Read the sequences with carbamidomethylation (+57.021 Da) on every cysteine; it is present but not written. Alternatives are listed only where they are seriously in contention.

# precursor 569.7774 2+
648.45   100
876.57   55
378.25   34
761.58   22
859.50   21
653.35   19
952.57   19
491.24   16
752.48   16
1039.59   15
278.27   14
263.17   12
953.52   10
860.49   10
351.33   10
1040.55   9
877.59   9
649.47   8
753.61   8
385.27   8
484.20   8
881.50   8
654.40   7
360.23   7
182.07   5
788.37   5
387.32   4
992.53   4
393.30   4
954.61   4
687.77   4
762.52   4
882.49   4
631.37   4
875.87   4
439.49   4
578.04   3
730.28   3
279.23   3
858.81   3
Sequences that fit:
1. DM(+15.99)DISPLGFK: 0.99
Molecular formula: C50H79N11O17S; Theoretical neutral mass: 1137.5376 Da; Precursor error: +2.3 ppm; Bonds covered: 5 of 9; Precursor neutral mass: 1137.540 Da; Order taken from the database: D1-M2, S5-L7, G8-F9
Peak assignments: y3 = 351.33, y6 = 648.45, y7 = 761.58, y8 = 876.57, b2 = 263.17, b3 = 378.25, b4 = 491.24, b7 = 788.37, b9 = 992.53, y6-NH3 = 631.37, y8-NH3 = 859.50, b3-H2O = 360.23, y6 isotope = 649.47, y7 isotope = 762.52, y8-NH3 isotope = 860.49, y8 isotope = 877.59

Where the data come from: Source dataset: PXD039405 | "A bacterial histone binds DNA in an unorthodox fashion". For digestion, trypsin was used. Fragment ions were generated by CID. Fragment masses are of low resolution, good to about 0.5 m/z.